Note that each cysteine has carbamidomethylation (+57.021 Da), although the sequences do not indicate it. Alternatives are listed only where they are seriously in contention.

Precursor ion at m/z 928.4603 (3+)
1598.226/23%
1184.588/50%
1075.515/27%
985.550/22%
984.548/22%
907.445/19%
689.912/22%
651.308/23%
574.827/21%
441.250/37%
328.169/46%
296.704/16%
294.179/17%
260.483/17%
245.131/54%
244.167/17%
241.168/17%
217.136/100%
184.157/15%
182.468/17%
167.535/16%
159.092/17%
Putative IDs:
1. MLTAPFAGPIDHGSLTVQDDYIFFK (prob. 0.60)
Precursor neutral mass: 2782.359 Da
Peak annotations:
- 294.18: y2
- 441.25: y3
- 1075.52: y8
- 245.13: b2
- 328.17: b3-H2O
- 217.14: a2

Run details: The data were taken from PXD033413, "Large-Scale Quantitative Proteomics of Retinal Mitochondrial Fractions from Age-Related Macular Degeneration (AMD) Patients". Sample organism: Homo sapiens. Sample details: material: retinal pigment epithelium, organelle-enriched fraction; clinical group: no AMD (Minnesota Grading System stage 1). Digested with trypsin. The peptides were measured on Orbitrap Fusion Lumos.